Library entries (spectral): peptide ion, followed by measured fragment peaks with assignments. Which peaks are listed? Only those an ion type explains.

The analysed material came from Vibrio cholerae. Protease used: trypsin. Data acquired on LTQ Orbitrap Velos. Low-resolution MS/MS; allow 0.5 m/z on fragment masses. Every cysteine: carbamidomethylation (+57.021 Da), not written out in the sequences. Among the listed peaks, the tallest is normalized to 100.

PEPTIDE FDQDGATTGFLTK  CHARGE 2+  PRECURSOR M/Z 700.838
248.05 : 10 [y2], 262.97 : 10 [b2], 361.12 : 19 [y3]
391.04 : 16 [b3], 488.06 : 9 [b4-H2O], 506.09 : 46 [b4]
507.04 : 9 [b4 13C], 508.23 : 16 [y4], 560.86 : 58 [y11-H2O++]
563.17 : 7 [b5], 565.23 : 42 [y5], 566.37 : 11 [y5 13C]
569.81 : 100 [y11++], 616.13 : 12 [b6-H2O], 617.07 : 12 [b6-NH3]
618.17 : 6 [b6-NH3 13C], 627.54 : 12 [y12++], 634.14 : 39 [b6]
635.06 : 7 [b6 13C], 666.26 : 50 [y6], 667.24 : 15 [y6 13C]
691.88 : 65 [precursor-H2O++], 717.21 : 10 [b7-H2O], 735.31 : 10 [b7]
767.33 : 97 [y7], 768.29 : 36 [y7 13C], 818.23 : 11 [b8-H2O]
836.18 : 9 [b8], 838.41 : 21 [y8], 839.53 : 8 [y8 13C]
878.41 : 8 [y9-NH3], 893.22 : 6 [b9], 895.36 : 76 [y9]
896.35 : 29 [y9 13C], 1010.41 : 58 [y10], 1011.38 : 29 [y10 13C]
1022.26 : 11 [b10-H2O], 1040.27 : 13 [b10], 1121.45 : 7 [y11-NH3]
1135.36 : 7 [b11-H2O], 1138.46 : 11 [y11], 1153.39 : 12 [b11]
1154.56 : 7 [b11 13C], 1254.44 : 12 [b12]
Match confidence: 99%

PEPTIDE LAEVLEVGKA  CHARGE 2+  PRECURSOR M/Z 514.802
185.02 : 24 [b2], 218.01 : 9 [y2], 275.06 : 29 [y3]
314.08 : 20 [b3], 374.15 : 24 [y4], 375.08 : 3 [y4 13C]
385.19 : 15 [a4], 396.17 : 4 [b4-NH3], 413.20 : 54 [b4]
422.61 : 11 [y8++], 470.25 : 100 [b9++], 485.16 : 6 [y5-H2O]
503.18 : 43 [y5], 504.18 : 6 [y5 13C], 505.68 : 36 [precursor-H2O++]
526.24 : 49 [b5], 616.29 : 52 [y6], 617.22 : 12 [y6 13C]
655.29 : 79 [b6], 656.28 : 11 [b6 13C], 715.39 : 32 [y7]
716.34 : 7 [y7 13C], 754.35 : 47 [b7], 755.31 : 13 [b7 13C]
811.36 : 32 [b8], 812.43 : 10 [b8 13C], 844.42 : 84 [y8]
845.36 : 21 [y8 13C], 915.43 : 6 [y9], 939.47 : 13 [b9]
940.47 : 6 [b9 13C]
Match confidence: 99%

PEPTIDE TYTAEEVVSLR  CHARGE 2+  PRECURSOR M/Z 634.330
237.02 : 5 [a2], 375.23 : 15 [y3], 474.19 : 7 [y4]
548.09 : 4 [b5-H2O], 566.17 : 3 [b5], 625.35 : 100 [precursor-H2O++]
702.27 : 6 [y6], 794.18 : 6 [b7], 831.33 : 3 [y7]
875.42 : 6 [b8-H2O], 893.38 : 7 [b8], 902.38 : 5 [y8]
1003.49 : 12 [y9], 1004.45 : 6 [y9 13C]
Match confidence: 99%

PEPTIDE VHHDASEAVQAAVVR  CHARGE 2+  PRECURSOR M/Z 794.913
237.05 : 16 [b2], 374.08 : 26 [b3], 515.31 : 16 [y5]
560.14 : 23 [b5], 625.33 : 15 [y6-H2O], 643.38 : 35 [y6]
676.67 : 100 [y13++], 1029.64 : 22 [y10], 1100.62 : 35 [y11]
1215.56 : 34 [y12], 1216.58 : 93 [b12], 1217.48 : 58 [b12 13C]
Match confidence: 99%

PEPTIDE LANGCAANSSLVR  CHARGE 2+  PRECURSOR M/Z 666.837
274.09 : 10 [y2], 356.12 : 5 [b4], 387.16 : 11 [y3]
474.18 : 19 [y4], 489.16 : 4 [y9++], 499.04 : 8 [b5-NH3]
516.07 : 5 [b5], 517.75 : 5 [y10++], 561.25 : 26 [y5]
562.25 : 5 [y5 13C], 569.08 : 5 [b6-H2O], 570.11 : 14 [b6-NH3]
571.14 : 6 [b6-NH3 13C], 574.81 : 71 [y11++], 587.13 : 7 [b6]
610.35 : 14 [y12++], 630.23 : 4 [a7], 640.22 : 12 [b7-H2O]
641.19 : 19 [b7-NH3], 642.27 : 7 [b7-NH3 13C], 658.00 : 100 [precursor-H2O++]
675.28 : 34 [y6], 676.25 : 8 [y6 13C], 746.32 : 40 [y7]
747.31 : 14 [y7 13C], 755.23 : 7 [b8-NH3], 772.28 : 6 [b8]
817.35 : 38 [y8], 818.32 : 14 [y8 13C], 842.34 : 4 [b9-NH3]
859.26 : 6 [b9], 977.39 : 19 [y9], 978.43 : 7 [y9 13C]
1034.43 : 26 [y10], 1035.41 : 10 [y10 13C], 1042.38 : 4 [b11-NH3]
1059.39 : 5 [b11], 1141.47 : 8 [b12-NH3], 1142.47 : 4 [b12-NH3 13C]
1148.40 : 8 [y11], 1149.36 : 4 [y11 13C], 1158.46 : 11 [b12]
1159.36 : 6 [b12 13C]
Match confidence: 99%